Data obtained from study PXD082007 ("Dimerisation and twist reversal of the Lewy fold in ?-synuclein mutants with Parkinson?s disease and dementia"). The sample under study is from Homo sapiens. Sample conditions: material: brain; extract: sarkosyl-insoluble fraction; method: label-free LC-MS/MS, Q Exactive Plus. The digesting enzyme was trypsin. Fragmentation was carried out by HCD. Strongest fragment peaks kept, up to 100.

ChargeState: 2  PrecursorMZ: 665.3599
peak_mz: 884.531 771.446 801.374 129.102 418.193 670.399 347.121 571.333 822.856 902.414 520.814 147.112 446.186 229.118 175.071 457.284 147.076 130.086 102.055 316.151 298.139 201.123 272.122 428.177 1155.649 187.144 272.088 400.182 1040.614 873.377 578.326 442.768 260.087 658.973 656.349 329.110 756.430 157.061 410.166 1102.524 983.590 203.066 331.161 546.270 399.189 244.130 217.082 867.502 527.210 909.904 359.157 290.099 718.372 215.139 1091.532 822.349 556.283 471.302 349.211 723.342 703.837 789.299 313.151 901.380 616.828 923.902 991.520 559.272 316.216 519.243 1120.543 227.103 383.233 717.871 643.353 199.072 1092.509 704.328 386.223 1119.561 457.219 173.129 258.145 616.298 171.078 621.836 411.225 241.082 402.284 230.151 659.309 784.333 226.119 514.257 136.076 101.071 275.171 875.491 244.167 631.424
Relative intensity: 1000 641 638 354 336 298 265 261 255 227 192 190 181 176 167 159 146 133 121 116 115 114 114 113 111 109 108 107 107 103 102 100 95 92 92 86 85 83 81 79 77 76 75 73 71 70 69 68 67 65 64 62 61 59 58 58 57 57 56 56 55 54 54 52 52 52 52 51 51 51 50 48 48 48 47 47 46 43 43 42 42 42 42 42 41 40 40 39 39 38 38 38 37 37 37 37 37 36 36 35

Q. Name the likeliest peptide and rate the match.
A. SSDGVLTVNGPRK
ID confidence: 99%
Other possibilities: -

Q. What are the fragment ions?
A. y1 147.112, y4 457.284, y5 571.333, y6 670.399, y7 771.446, y7 2+ 386.223, y8 884.531, y8 2+ 442.768, y9 983.590, y10 1040.614, y10 2+ 520.814, y11 1155.649, y11 2+ 578.326, y12 2+ 621.836, b2 175.071, b3 290.099, b4 347.121, b5 446.186, b6 559.272, y1-H2O 129.102, y1-NH3 130.086, y3-NH3 383.233, y8-NH3 867.502, b2-H2O 157.061, b3-H2O 272.088, b4-H2O 329.110, b5-H2O 428.177, a2 147.076, a5 418.193, p-H2O 2+ 656.349, int. TV-CO 173.129, int. LT-CO 187.144, int. TV 201.123, int. SD 203.066, int. LT 215.139, int. SDG 260.087, int. DGV 272.122, int. SDGV 359.157

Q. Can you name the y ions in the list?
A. y1, y4, y5, y6, y7, y8, y9, y10, y11 and y12.

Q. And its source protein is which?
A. Alpha-crystallin B chain (CRYAB, P02511), residues 138 to 150.

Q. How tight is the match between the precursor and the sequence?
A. The m/z calculates to 665.3597, so the error is +0.3 ppm.